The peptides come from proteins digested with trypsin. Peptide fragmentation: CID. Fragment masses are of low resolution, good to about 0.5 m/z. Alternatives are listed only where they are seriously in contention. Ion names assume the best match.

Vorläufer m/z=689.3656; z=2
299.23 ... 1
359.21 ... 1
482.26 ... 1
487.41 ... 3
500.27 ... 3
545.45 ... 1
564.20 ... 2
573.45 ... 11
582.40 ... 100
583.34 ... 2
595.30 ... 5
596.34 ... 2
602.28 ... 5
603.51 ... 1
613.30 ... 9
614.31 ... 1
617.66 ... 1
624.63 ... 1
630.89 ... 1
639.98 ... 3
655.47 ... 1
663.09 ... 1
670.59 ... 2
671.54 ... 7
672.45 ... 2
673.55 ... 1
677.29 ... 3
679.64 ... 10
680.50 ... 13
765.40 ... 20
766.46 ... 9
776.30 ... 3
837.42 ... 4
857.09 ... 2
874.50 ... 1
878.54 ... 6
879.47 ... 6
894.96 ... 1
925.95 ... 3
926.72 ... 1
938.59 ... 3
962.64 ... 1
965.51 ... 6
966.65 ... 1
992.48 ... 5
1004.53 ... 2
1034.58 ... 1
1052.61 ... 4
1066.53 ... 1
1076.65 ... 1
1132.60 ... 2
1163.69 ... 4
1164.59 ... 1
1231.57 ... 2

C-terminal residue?
Lysine (K).

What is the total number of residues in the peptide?
Number of residues: 12.

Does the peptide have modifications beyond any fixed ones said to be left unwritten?
No, nothing to report.

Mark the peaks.
| m/z | ion |
|---|---|
| 487.41 | y4 |
| 602.28 | y5 |
| 765.40 | y6 |
| 878.54 | y7 |
| 965.51 | y8 |
| 1163.69 | y10 |
| 582.40 | y10++ |
| 639.98 | y11++ |
| 500.27 | b5 |
| 613.30 | b6 |
| 776.30 | b7 |
| 1004.53 | b9 |
| 573.45 | y10-H2O++ |
| 595.30 | b6-H2O |
| 680.50 | parent-H2O++ |
| 596.34 | b6-H2O iso1 |
| 614.31 | b6 iso1 |
| 766.46 | y6 iso1 |
| 966.65 | y8 iso1 |
| 1164.59 | y10 iso1 |

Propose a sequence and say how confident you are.
#1 VDPTSIYDIQVK [99%]